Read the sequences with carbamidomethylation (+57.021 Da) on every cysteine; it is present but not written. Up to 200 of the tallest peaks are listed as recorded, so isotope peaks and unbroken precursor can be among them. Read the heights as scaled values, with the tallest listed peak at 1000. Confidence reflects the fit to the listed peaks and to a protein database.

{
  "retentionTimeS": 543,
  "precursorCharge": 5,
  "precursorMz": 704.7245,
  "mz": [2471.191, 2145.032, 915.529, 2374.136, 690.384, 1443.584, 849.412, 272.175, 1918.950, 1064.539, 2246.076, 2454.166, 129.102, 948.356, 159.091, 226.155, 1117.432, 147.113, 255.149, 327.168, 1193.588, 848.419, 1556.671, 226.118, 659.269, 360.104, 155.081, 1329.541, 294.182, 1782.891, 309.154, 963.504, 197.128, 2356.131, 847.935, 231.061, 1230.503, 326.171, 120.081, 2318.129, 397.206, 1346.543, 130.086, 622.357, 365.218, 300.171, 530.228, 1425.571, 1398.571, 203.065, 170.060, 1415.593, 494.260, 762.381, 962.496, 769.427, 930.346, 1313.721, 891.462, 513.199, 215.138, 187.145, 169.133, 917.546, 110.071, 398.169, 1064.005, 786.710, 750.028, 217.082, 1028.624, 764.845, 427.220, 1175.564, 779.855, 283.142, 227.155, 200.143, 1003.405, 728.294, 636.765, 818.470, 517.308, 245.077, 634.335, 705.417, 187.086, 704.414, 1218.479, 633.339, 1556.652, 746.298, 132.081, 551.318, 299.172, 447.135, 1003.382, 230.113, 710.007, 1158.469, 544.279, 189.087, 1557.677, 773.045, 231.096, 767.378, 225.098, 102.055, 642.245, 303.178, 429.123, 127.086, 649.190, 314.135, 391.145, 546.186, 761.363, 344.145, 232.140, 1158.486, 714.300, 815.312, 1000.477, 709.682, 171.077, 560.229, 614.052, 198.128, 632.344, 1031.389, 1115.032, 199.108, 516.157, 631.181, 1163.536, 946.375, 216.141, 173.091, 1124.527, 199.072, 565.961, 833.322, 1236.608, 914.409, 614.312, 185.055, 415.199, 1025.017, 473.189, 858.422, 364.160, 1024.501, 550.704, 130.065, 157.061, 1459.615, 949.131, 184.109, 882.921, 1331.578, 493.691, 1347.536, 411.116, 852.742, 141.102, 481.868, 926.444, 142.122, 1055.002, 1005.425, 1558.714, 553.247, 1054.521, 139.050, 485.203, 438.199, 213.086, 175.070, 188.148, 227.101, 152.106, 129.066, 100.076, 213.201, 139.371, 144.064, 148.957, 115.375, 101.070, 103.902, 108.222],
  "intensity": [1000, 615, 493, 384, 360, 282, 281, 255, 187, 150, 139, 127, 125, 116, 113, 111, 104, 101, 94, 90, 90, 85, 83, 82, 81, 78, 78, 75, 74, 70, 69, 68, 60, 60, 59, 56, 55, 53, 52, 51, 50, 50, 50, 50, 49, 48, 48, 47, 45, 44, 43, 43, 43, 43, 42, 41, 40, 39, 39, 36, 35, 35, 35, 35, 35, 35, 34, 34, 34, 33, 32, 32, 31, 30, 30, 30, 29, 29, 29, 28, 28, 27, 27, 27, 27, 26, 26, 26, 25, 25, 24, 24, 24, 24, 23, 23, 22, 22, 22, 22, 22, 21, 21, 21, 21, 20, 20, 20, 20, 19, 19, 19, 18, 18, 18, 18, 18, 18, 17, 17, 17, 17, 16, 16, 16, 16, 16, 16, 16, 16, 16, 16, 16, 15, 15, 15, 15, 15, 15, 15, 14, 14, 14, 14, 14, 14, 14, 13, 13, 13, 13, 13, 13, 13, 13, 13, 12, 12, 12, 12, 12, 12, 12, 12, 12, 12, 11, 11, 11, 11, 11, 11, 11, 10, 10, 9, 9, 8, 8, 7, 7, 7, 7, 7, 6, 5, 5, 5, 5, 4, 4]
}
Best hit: WIDDESSDTPGATPEHSHEDNGNLPKPVEAFK, almost certain
Modified residues: none
Chemical formula: C152H223N41O56
Calculated monoisotopic mass: 3518.5862 Da
Cleavages seen: 24 of 31
Precursor neutral mass: 3518.586 Da
Order not fixed by the main ion series: W1-I2, H16-S17, H18-D20, N21-N23, P27-V28
Peak identities:
- 101.070: int. GA-CO
- 102.055: Imm-E
- 110.071: Imm-H
- 120.081: Imm-F
- 127.086: int. PG-CO
- 129.066: int. GA
- 129.102: y1-H2O
- 130.086: y1-NH3
- 147.113: y1
- 155.081: int. PG
- 157.061: int. SS-H2O
- 159.091: Imm-W
- 169.133: int. PV-CO
- 173.091: int. AT
- 175.070: int. SS
- 185.055: int. SD-H2O
- 189.087: int. ES-CO
- 197.128: int. PV
- 199.072: int. ES-H2O
- 199.108: int. TP
- 203.065: int. SD
- 217.082: int. ES
- 225.098: int. HS
- 226.118: int. PGA
- 226.155: int. PK
- 227.101: int. PE
- 227.155: int. PK isotope
- 230.113: int. GAT
- 231.061: int. DD
- 245.077: int. DE
- 272.175: a2
- 294.182: y2
- 300.171: b2
- 314.135: int. DTP
- 326.171: int. PVE
- 327.168: int. TPGA
- 344.145: int. IDD
- 360.104: int. DDE
- 364.160: int. PEH
- 365.218: y3
- 391.145: int. SSDT
- 397.206: int. PVEA
- 415.199: b3
- 447.135: int. DDES
- 473.189: int. IDDE
- 494.260: y4
- 530.228: b4
- 544.279: int. PVEAF
- 551.318: int. PKPVE
- 622.357: int. PKPVEA
- 659.269: b5
- 690.384: y6
- 728.294: b6-H2O
- 746.298: b6
- 773.045: y21+++
- 815.312: b7-H2O
- 818.470: y7
- 833.322: b7
- 847.935: y15++
- 882.921: y16-NH3++
- 915.529: y8
- 930.346: b8-H2O
- 948.356: b8
- 1024.501: y18++
- 1028.624: y9
- 1031.389: b9-H2O
- 1064.005: y19-H2O++
- 1115.032: y20-NH3++
- 1313.721: y12
- 1415.593: b26++
- 1918.950: y17
- 2145.032: y19
- 2246.076: y20
- 2356.131: y22-H2O
- 2374.136: y22
- 2454.166: y23-NH3
- 2471.191: y23

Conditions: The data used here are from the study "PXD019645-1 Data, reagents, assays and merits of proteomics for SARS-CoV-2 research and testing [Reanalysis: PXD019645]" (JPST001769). Enzyme: trypsin. The peptides were measured on Orbitrap Fusion Lumos.